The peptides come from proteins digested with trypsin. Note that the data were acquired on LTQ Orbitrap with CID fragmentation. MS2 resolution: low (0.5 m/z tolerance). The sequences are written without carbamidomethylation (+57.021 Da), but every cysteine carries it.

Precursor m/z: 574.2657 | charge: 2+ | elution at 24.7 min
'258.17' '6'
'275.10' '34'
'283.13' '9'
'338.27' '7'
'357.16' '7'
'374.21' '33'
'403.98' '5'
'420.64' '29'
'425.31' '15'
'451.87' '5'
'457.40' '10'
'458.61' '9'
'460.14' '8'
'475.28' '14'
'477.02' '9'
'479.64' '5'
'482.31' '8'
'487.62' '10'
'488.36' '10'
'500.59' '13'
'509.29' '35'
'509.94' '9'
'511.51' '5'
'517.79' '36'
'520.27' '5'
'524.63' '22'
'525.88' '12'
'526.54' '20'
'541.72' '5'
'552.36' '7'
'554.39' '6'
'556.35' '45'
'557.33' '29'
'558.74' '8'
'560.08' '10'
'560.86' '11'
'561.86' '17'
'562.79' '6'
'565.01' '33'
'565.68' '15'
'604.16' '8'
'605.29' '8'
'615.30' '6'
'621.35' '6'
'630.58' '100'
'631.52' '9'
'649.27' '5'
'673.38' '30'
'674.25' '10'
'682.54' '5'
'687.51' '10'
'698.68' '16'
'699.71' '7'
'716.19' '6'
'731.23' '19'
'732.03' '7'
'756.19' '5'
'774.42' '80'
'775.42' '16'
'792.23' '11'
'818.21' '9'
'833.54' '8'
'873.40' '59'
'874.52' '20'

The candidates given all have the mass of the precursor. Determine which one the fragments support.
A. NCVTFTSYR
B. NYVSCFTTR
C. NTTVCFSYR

A, peptide NCVTFTSYR.

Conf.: almost certain
Annotated peaks: 338.27 y2, 425.31 y3, 673.38 y5, 774.42 y6, 873.40 y7, 275.10 b2, 374.21 b3, 475.28 b4, 509.29 y4-NH3, 258.17 b2-NH3, 357.16 b3-NH3, 605.29 b5-NH3, 565.01 p-H2O++, 674.25 y5 13C, 775.42 y6 13C, 874.52 y7 13C